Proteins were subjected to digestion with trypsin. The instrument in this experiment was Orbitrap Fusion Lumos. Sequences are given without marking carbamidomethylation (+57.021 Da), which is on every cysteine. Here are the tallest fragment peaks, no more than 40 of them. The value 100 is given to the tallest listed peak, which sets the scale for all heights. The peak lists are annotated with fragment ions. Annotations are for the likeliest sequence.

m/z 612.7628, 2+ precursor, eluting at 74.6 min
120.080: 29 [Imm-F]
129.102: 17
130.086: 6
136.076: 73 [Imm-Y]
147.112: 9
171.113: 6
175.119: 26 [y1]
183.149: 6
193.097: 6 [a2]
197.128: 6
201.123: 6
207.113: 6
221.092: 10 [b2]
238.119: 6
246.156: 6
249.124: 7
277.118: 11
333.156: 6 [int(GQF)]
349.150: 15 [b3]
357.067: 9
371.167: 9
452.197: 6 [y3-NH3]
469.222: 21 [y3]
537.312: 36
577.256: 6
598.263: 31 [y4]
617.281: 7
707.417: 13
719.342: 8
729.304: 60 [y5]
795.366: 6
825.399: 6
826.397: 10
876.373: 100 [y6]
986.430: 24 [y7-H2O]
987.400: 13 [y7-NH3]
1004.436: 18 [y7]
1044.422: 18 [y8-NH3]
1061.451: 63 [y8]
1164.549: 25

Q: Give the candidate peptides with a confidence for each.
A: YGQFMEYMR (almost certain, 99%)